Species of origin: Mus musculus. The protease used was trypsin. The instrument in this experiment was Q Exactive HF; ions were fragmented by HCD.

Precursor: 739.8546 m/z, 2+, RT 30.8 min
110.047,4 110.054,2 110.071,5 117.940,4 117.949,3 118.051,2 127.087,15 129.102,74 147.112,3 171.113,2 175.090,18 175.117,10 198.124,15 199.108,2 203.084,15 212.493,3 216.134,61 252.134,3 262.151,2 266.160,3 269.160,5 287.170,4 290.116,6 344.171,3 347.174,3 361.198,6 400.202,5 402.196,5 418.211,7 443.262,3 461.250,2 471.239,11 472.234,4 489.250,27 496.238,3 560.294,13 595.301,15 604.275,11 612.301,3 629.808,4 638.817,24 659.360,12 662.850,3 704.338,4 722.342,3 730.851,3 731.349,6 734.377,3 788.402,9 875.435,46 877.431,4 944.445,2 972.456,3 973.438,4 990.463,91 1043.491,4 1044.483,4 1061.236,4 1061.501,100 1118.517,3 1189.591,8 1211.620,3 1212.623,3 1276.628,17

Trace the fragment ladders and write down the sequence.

The precursor, m/z 739.8546 with charge state 2+, has neutral mass 1477.695 Da.

y-ion series, C-terminus onward, starting at 19.018 (water plus a proton):
y1 175.117: +156.099 = R
y2 361.198: +186.081 = W
y4 560.294: +199.096 = tentatively A + Q, order unknown
y5 659.360: +99.066 = V
y6 788.402: +129.042 = E
y7 875.435: +87.033 = S
y? 1061.501: +186.066 = tentatively W, or A + D, or E + G, order unknown
y? 1189.591: +128.090 = K
y? 1276.628: +87.037 = S
MH+ - last y ion: 202.07 = tentatively A + M, or D + S, order unknown

The b ions, taken from the N-terminus, build up from a proton (1.007):
b2 203.084: +202.077 = tentatively A + M, or D + S, or T + T, order unknown
b3 290.116: +87.032 = S
b4 418.211: +128.095 = K
b5 489.250: +71.039 = A
b6 604.275: +115.025 = a gap consistent with D
b? 990.463: +386.188 = a gap of unknown composition
b? 1118.517: +128.054 = Q
From the final b ion to the full peptide (MH+, water subtracted): 342.17 = tentatively R + W, order unknown

Given the precursor mass, the b ion at 990.463 and the y ion at 560.294 break bonds that are 71.05 apart: A

Combined: (202.077 Da)SKA(115.025 Da)SEVAQWR. These steps give only the mass of each gap.

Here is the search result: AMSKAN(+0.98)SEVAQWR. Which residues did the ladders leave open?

202.077 = AM (calculated 202.078)
115.025 = N(+0.98) (calculated 115.027)
Calculated mass 1477.698 Da; observed 1477.695 Da.

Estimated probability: 99%
Peaks accounted for: 175.12: y1, 361.20: y2, 560.29: y4, 659.36: y5, 788.40: y6, 875.44: y7, 1061.50: y9, 1189.59: y10, 595.30: y10 2+, 1276.63: y11, 638.82: y11 2+, 704.34: y12 2+, 203.08: b2, 290.12: b3, 418.21: b4, 489.25: b5, 604.28: b6, 990.46: b10, 1118.52: b11, 344.17: y2-NH3, 472.23: y3-NH3, 1043.49: y9-H2O, 1044.48: y9-NH3, 629.81: y11-H2O 2+, 400.20: b4-H2O, 471.24: b5-H2O, 973.44: b10-NH3, 175.09: a2, 461.25: a5, 730.85: precursor-H2O 2+, 731.35: precursor-NH3 2+, 171.11: internal VA, 198.12: internal SK-H2O, 216.13: internal SK, 269.16: internal SKA-H2O, 287.17: internal SKA, 347.17: internal MSK, 402.20: internal SKAN(+0.98)